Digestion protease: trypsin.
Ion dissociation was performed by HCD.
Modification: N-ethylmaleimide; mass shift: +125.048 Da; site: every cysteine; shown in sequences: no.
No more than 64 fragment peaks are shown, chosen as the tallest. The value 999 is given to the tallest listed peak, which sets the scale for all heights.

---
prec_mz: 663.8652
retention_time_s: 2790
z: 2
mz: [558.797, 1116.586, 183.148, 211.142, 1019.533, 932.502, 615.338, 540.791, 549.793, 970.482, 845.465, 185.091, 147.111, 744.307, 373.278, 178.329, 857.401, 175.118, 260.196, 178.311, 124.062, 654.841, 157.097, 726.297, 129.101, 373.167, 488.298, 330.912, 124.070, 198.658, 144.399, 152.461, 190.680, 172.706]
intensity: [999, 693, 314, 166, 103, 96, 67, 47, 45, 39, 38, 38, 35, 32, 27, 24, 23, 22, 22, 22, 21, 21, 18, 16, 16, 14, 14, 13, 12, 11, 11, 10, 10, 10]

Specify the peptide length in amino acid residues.
A total of 12 residues.

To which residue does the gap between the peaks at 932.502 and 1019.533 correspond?
The peaks are 87.031 apart, matching serine (S) with residue mass 87.032.

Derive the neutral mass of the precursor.
Take the m/z, subtract 1.00728, multiply what remains by 2, and you get 1325.716 Da.

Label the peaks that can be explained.
y1 at 147.11 | y2 at 260.20 | y3 at 373.28 | y4 at 488.30 | y7 at 845.47 | y8 at 932.50 | y9 at 1019.53 | y10 at 1116.59 | y10++ at 558.80 | y11++ at 615.34 | b2 at 211.14 | y1-H2O at 129.10 | y10-H2O++ at 549.79 | a2 at 183.15 | internal PS-CO at 157.10 | internal PS at 185.09 | internal PSST at 373.17

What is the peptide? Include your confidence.
PLPSSTQQDILK, 95%; PIPSSTQQDILK, 5%
Leucine and isoleucine cannot be told apart here.

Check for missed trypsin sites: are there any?
Zero missed sites.

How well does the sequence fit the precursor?
Calculated m/z: 663.8668; error: -2.4 ppm.

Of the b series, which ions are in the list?
b2.

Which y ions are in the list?
y1, y2, y3, y4, y7, y8, y9, y10 and y11.